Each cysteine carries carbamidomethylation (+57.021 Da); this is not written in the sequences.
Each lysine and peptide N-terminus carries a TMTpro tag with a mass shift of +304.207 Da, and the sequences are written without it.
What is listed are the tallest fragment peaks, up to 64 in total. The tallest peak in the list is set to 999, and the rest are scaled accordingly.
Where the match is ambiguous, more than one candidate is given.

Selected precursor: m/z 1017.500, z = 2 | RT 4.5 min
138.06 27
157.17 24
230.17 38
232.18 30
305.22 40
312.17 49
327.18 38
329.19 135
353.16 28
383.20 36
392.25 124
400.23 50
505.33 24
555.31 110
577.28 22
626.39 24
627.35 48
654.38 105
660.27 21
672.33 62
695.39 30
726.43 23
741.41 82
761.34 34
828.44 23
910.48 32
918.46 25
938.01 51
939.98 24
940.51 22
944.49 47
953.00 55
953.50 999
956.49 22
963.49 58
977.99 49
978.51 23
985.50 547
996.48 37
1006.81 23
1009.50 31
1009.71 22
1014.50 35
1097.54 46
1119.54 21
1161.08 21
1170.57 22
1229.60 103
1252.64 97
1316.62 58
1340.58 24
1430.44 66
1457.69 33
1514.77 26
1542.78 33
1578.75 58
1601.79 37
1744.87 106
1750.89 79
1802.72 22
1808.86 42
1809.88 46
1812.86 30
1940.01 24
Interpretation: SYVSSGEM[+15.9949]M[+15.9949]VGGLAPGR (confidence 99%)
Chemical formula: C79[13C]7H141N21[15N]2O29S2
Calculated mass: 2032.9883 Da
Matched intensity: 38%
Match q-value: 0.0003
Order taken from the database: G6-E7, G11-L13, P15-R17
Assigned peaks: 312.17 [y3-NH3], 329.19 [y3], 383.20 [y4-NH3], 392.25 [b1], 400.23 [y4], 555.31 [b2], 626.39 [a3], 627.35 [y7], 654.38 [b3], 726.43 [y8], 741.41 [b4], 828.44 [b5], 956.49 [y10-CH4SO], 985.50 [precursor-CH4SO++], 996.48 [b7-H2O], 1014.50 [b7], 1097.54 [b8-CH4SO], 1316.62 [y14-CH4SO], 1457.69 [b12-CH4SO], 1578.75 [y16-CH4SO]

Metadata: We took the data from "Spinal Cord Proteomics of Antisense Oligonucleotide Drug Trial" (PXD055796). The sample under study is from Homo sapiens. Post-mortem spinal cord tissue from C9orf72 ALS patients treated with the antisense oligonucleotide BIIB078, untreated C9orf72 ALS cases and controls was profiled by global proteomics to assess target engagement and proteome changes. Samples were TMT-multiplexed in two batches, each fractionated offline by high-pH reversed-phase chromatography. Sample conditions: run type: fraction series; material: spinal cord tissue; extract: high-pH reversed-phase peptide fraction; fraction: 87. The peptides result from digestion with trypsin. Spectra were acquired by HCD fragmentation; the instrument was Orbitrap Astral.